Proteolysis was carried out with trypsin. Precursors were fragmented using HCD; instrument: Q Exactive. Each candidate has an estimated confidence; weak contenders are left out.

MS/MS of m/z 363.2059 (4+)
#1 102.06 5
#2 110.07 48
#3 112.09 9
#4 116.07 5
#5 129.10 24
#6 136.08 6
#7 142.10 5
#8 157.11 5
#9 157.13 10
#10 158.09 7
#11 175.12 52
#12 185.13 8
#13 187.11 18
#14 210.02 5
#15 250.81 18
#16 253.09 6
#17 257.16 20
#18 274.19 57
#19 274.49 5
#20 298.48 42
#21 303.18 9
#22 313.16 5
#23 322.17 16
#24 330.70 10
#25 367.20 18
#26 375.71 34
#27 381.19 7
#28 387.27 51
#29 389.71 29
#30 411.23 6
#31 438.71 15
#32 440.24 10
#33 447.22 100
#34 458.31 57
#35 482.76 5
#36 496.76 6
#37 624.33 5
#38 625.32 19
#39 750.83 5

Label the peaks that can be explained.
175.12: y1, 274.19: y2, 387.27: y3, 458.31: y4, 389.71: b6^2, 447.22: b7^2, 298.48: b7^3, 496.76: b8^2, 157.11: y1-H2O, 158.09: y1-NH3, 257.16: y2-NH3, 624.33: b5-NH3, 381.19: b6-NH3^2, 438.71: b7-NH3^2, 157.13: internal AI-CO, 185.13: internal AI, 253.09: internal HD, 110.07: Imm-H, 112.09: Imm-R-NH3

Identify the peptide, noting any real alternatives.
* RKNNQHDVAIVR (confidence 99%)